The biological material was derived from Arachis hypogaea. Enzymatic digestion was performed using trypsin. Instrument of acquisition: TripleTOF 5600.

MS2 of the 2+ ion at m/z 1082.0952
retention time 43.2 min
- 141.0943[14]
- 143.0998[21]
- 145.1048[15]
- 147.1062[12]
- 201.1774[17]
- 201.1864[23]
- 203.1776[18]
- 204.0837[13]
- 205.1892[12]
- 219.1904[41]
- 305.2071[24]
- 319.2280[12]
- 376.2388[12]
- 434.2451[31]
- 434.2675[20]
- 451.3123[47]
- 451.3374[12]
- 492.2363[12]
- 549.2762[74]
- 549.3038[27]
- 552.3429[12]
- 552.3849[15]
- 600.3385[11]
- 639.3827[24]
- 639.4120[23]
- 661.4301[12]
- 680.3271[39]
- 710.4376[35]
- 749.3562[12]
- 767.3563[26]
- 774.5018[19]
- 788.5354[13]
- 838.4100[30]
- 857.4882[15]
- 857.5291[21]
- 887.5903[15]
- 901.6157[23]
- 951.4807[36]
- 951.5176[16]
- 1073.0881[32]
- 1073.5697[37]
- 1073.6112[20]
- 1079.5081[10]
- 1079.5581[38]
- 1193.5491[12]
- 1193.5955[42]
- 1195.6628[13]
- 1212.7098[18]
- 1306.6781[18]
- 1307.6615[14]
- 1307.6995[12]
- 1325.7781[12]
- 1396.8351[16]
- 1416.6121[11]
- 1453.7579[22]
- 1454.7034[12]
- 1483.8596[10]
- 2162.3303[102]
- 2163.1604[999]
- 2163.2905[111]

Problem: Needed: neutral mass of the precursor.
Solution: That works out to 2162.176 Da: (m/z − 1.00728) × 2.

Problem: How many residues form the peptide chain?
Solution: A total of 14 residues.

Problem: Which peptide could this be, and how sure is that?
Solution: (+304.21)-EDMSALQNLFASTK(+304.21)
Confidence: 99%
Not ruled out: none

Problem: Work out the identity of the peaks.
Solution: y1 at 451.3123; b2 at 549.2762; y3 at 639.4120; b3 at 680.3271; y4 at 710.4376; b4-H2O at 749.3562; b4 at 767.3563; b5 at 838.4100; y5 at 857.4882; b6 at 951.4807; p-H2O 2+ at 1073.0881; p-NH3 2+ at 1073.5697; b7 at 1079.5581; b8 at 1193.5955; y8-NH3 at 1195.6628; y8 at 1212.7098; b9 at 1306.6781; y9 at 1325.7781; y10 at 1396.8351; b10 at 1453.7579; y11 at 1483.8596; p at 2163.1604

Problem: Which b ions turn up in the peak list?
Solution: b2, b3, b4, b5, b6, b7, b8, b9 and b10.